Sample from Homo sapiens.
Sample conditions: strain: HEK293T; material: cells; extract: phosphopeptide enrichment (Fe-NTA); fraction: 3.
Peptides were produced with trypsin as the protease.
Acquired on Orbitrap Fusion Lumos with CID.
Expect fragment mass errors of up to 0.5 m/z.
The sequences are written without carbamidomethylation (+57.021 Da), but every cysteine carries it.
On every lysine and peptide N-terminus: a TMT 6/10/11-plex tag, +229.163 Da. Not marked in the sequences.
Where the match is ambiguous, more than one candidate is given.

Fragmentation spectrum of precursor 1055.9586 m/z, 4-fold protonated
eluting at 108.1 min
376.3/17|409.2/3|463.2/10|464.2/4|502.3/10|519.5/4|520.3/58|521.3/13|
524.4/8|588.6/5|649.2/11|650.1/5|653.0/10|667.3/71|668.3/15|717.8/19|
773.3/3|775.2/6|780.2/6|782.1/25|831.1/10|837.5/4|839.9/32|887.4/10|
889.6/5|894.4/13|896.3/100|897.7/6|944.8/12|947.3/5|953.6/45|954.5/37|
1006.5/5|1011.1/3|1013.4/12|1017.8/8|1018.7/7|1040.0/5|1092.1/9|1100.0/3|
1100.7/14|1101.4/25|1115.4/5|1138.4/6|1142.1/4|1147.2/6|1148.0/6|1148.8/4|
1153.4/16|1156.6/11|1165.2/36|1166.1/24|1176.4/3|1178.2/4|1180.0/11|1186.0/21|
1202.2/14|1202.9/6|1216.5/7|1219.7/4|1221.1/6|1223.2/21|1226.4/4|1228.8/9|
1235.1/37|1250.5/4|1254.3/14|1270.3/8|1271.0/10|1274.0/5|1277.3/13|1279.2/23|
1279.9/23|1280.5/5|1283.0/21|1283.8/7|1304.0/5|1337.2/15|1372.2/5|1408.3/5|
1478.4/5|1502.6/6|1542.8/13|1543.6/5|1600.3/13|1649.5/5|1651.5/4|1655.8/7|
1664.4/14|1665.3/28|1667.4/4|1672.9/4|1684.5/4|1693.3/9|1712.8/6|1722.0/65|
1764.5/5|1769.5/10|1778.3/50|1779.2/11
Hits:
  KDDNDEEEEDIDFFEDIDS[Phospho]DEDEGGLFGSK, 99%
PTMs: phosphorylation on S19 | Error: -4.7 ppm | Intensity explained: 38% | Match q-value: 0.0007 | From protein: U3 small nucleolar ribonucleoprotein protein MPP10 (MPHOSPH10, O00566) | Taxon: Homo sapiens
Peak annotations: y(1) = 376.3, b(3)++ = 409.2, y(2) = 463.2, y(2) isotope = 464.2, y(3)-H2O = 502.3, y(3) = 520.3, y(3) isotope = 521.3, b(7)++ = 653.0, y(4) = 667.3, y(4) isotope = 668.3, b(8)++ = 717.8, b(9)++ = 782.1, y(6) = 837.5, y(7) = 894.4, b(11)++ = 896.3, b(12)++ = 953.6, y(8)-NH3 = 1006.5, b(14)++ = 1100.7, y(9) = 1138.4, b(15)++ = 1165.2, y(10)-NH3 = 1250.5, b(17)++ = 1279.2, b(23)++ or y(13) = 1664.4